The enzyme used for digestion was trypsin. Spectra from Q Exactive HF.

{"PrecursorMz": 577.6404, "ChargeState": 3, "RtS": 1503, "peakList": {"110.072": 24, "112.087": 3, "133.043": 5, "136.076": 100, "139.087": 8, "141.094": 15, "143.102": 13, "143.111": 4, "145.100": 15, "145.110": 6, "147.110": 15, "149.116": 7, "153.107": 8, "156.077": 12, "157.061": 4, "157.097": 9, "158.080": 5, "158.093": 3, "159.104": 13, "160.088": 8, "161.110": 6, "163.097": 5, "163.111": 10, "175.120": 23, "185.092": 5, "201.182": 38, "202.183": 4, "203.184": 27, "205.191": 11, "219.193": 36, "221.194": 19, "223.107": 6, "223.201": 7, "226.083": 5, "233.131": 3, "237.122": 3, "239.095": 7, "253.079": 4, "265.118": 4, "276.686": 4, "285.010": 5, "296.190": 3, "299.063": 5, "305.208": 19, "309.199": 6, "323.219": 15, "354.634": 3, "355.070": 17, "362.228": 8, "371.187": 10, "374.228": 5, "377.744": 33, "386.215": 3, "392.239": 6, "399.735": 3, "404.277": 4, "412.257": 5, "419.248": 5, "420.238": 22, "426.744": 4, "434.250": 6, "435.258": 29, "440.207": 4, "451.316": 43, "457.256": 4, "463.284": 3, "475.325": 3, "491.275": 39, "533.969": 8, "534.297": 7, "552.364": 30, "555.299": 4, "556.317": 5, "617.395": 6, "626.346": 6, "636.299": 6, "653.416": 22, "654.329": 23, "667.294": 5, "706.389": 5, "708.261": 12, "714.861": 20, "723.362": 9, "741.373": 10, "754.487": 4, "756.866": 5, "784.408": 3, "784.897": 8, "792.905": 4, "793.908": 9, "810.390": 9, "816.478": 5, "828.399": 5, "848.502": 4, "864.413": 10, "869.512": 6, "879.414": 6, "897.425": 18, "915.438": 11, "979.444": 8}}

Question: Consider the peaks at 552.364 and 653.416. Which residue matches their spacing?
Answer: Difference 101.052, in line with threonine (T) (residue mass 101.048).

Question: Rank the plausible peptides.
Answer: (itraq8)-DAYSSSYTTK(itraq8)
Assignment confidence: 0.99

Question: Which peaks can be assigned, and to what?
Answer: y1 451.316; y2 552.364; y2++ 276.686; y3 653.416; y4 816.478; b1 420.238; b2 491.275; b3 654.329; b4 741.373; b5 828.399; b6 915.438; y4-H2O++ 399.735; b4-H2O 723.362; b5-H2O 810.390; b6-H2O 897.425; a1 392.239; a2 463.284; a3 626.346; Imm-Y 136.076